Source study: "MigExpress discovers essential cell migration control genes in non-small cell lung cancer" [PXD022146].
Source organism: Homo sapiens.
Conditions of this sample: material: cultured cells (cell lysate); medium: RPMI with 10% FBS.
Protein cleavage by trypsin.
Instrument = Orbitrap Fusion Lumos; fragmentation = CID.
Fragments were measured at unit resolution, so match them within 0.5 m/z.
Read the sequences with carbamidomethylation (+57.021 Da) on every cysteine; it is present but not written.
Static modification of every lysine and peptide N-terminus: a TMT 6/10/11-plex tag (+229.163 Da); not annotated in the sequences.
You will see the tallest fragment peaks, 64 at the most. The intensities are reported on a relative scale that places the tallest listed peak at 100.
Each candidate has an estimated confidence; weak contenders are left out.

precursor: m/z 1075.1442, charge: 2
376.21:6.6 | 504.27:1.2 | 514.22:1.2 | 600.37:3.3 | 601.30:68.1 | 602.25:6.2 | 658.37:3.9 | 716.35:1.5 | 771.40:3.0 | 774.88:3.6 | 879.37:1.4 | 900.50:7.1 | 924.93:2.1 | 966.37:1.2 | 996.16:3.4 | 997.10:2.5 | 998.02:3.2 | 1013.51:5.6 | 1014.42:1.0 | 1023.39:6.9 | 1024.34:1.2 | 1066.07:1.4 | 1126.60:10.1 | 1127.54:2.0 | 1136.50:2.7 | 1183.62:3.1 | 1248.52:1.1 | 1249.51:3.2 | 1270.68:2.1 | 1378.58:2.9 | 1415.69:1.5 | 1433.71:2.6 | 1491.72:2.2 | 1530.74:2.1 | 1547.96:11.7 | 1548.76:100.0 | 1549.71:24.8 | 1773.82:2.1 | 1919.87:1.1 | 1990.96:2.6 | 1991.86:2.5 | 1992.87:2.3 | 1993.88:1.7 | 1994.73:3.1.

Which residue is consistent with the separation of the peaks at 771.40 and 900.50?
gap=129.10; residue=glutamate (E); residue mass=129.04

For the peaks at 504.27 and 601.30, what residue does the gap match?
Taking the difference yields 97.03, in agreement with proline (P), residue mass 97.05.

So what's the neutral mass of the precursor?
It comes to 2148.274 Da, via (m/z − 1.00728) × 2.

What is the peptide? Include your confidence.
AKIELLGSYDPQK, 90%

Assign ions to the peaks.
376.21	y1
504.27	y2
601.30	y3
716.35	y4
879.37	y5
966.37	y6
1023.39	y7
1136.50	y8
1249.51	y9
1378.58	y10
1491.72	y11
924.93	y12^2
658.37	b2
771.40	b3
900.50	b4
1013.51	b5
1126.60	b6
1183.62	b7
1270.68	b8
1433.71	b9
1548.76	b10
774.88	b10^2
1773.82	b12
1415.69	b9-18
1530.74	b10-18
602.25	y3+i
1014.42	b5+i
1024.34	y7+i
1127.54	b6+i
1549.71	b10+i

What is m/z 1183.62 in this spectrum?
For m/z 1183.62, the assignment is b7: the first 7 residues (AKIELLG), charge 1+.

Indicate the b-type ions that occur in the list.
b2, b3, b4, b5, b6, b7, b8, b9, b10 and b12.

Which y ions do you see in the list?
y1, y2, y3, y4, y5, y6, y7, y8, y9, y10, y11 and y12.